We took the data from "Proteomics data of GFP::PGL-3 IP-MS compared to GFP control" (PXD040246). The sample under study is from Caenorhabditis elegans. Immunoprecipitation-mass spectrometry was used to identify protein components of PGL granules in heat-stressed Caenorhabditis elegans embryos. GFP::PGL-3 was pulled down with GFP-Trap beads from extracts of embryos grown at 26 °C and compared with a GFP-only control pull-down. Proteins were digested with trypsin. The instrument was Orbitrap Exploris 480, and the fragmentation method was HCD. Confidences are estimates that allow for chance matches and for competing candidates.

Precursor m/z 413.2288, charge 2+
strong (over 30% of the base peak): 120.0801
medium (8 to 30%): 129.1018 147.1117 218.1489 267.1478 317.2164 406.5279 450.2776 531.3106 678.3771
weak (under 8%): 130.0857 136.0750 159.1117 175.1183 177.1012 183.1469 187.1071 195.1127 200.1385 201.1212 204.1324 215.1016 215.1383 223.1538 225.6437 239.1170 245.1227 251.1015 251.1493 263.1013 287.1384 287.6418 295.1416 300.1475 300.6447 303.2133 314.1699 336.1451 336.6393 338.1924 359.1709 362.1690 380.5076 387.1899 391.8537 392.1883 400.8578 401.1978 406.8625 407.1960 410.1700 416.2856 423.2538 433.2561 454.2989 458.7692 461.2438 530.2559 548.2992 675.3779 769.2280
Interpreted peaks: 147.11: y1 | 218.15: y2 | 317.22: y3 | 416.29: y4 | 531.31: y5 | 678.38: y6 | 295.14: b2 | 410.17: b3 | 129.10: y1-H2O | 130.09: y1-NH3 | 200.14: y2-H2O | 201.12: y2-NH3 | 267.15: a2 | 187.11: int(DV-CO) | 215.10: int(DV) | 263.10: int(FD) | 314.17: int(DVV) | 362.17: int(FDV) | 120.08: imm. F
Possible peptides:
#1 FFDVVAK (99%)
Molecular formula: C41H60N8O10
Calculated mass: 824.4432 Da
Mass error: -0.2 ppm
Bonds covered: 6 of 6
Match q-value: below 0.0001
Measured neutral mass: 824.443 Da